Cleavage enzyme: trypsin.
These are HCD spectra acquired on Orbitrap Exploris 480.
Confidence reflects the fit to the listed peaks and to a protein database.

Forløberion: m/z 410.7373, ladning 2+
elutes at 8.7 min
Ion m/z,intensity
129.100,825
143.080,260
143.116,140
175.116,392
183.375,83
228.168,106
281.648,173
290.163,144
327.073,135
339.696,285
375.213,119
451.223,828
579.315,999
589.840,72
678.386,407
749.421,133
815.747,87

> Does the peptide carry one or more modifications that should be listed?
No, none.

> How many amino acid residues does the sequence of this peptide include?
It has 7 residues.

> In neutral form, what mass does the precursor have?
It comes to 819.460 Da, via (m/z − 1.00728) × 2.

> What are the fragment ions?
579.315 → y4
451.223 → y3
678.386 → y5
175.116 → y1
339.696 → y5^2+
143.080 → b2
281.648 → y4-17^2+
290.163 → y4^2+
749.421 → y6
375.213 → y6^2+
228.168 → int. VK

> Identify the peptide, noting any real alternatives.
AAVKFER (prob. 99%)

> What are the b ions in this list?
b2.

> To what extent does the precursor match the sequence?
From the calculated m/z, 410.7374, an error of -0.3 ppm follows.

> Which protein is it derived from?
10 kDa chaperonin 2, chloroplastic (CPN10-2, O80504), residues 79 to 85 (other genes whose proteins hold it: 1).